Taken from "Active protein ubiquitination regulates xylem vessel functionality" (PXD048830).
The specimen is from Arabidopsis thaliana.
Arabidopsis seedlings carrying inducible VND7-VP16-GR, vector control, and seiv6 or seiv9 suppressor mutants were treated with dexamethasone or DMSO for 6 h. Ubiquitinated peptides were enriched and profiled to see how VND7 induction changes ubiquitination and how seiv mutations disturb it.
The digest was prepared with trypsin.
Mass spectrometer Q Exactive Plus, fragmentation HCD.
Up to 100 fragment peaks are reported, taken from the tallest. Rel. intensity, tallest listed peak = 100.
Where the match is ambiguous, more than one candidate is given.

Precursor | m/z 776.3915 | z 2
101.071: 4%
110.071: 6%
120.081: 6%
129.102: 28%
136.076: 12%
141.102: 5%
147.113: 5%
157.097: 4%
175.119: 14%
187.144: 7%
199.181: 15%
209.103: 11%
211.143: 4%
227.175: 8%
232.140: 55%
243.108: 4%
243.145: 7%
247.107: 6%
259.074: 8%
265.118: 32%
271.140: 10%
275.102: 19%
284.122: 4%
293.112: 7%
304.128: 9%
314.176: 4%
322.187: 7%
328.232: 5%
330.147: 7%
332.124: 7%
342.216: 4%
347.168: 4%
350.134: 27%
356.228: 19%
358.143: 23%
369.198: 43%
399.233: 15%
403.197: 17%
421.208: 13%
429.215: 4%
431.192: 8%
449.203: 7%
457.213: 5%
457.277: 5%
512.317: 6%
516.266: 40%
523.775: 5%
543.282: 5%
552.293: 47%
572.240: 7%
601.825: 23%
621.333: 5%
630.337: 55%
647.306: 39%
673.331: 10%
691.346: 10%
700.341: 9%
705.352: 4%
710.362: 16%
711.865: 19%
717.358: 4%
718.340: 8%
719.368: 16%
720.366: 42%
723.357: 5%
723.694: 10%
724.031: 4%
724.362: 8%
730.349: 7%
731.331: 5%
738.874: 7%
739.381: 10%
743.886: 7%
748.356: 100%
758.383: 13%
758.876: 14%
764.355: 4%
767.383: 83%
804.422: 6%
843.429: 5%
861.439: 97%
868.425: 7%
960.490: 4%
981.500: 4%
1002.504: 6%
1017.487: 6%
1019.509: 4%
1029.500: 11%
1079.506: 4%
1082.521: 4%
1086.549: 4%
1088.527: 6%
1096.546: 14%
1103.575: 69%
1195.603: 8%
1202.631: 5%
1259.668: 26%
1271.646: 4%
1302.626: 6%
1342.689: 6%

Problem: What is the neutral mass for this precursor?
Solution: 1550.768 Da [(m/z − 1.00728) × 2].

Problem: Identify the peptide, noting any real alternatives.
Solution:
1) EYGVK[GG]LTMFHGR (confidence 0.99)

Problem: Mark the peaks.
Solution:
  110.071 imm(H)
  120.081 imm(F)
  129.102 int GV-28
  136.076 imm(Y)
  157.097 int GV
  175.119 y1
  232.140 y2
  265.118 a2
  275.102 b2-18
  293.112 b2
  328.232 int K[GG]L-28
  332.124 b3-18
  342.216 int VK[GG]
  350.134 b3
  356.228 int K[GG]L
  369.198 y3
  399.233 int GVK[GG]
  421.208 a4
  431.192 b4-18
  449.203 b4
  457.277 int K[GG]LT
  512.317 int GVK[GG]L
  516.266 y4
  543.282 y8-18^2+
  552.293 y8^2+
  601.825 y9^2+
  621.333 y10-18^2+
  630.337 y10^2+
  647.306 y5
  673.331 b5-18
  691.346 b5
  711.865 y11^2+
  730.349 y6-18
  731.331 y6-17
  748.356 y6
  767.383 precursor-18^2+
  804.422 b6
  843.429 y7-18
  861.439 y7
  1086.549 y8-17
  1103.575 y8
  1259.668 y10
  1302.626 b10-18

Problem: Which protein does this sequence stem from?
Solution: Phosphoenolpyruvate carboxylase 2 (PPC2, Q5GM68), residues 623 to 634 (other genes whose proteins hold it: 5).

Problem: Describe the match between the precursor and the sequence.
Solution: The m/z should be 776.3905 in theory, so the error is +1.3 ppm.

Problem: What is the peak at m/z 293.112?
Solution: m/z 293.112: b2, the first 2 residues (EY), charge 1+.